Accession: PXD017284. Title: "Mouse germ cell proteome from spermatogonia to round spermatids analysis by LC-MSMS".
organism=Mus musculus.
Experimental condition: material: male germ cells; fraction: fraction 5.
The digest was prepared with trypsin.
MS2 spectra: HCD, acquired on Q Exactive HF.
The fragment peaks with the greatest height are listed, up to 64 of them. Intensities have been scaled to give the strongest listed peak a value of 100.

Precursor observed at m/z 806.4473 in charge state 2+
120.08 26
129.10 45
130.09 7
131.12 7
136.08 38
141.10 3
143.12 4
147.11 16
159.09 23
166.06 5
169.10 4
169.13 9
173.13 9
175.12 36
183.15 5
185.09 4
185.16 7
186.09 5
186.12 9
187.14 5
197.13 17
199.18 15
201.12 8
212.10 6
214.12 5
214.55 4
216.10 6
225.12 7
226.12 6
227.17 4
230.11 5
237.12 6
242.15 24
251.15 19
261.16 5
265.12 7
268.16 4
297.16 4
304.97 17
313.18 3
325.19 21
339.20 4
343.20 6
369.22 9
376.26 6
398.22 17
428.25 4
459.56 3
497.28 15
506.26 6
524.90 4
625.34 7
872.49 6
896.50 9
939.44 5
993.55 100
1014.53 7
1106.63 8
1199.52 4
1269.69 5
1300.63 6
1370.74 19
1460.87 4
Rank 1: LQTYLPPSVMLPPR [0.99]
Theoretical neutral mass: 1610.8854 Da
Precursor error: -3.3 ppm
Explained intensity: 47%
Protein match: WD repeat-containing protein 26 (Wdr26, Q8C6G8)
Organism: Mus musculus
Measured neutral mass: 1610.880 Da
Peak identities:
136.08 → immonium Y
175.12 → y(1)
185.09 → int. PS
212.10 → int. QT-H2O
225.12 → b(2)-NH3
230.11 → int. QT
237.12 → int. TY-CO
242.15 → b(2)
265.12 → int. TY
325.19 → b(3)-H2O
343.20 → b(3)
369.22 → y(3)
497.28 → y(9)^2
506.26 → b(4)
625.34 → int. PPSVML
896.50 → y(8)
993.55 → y(9)
1106.63 → y(10)
1269.69 → y(11)
1370.74 → y(12)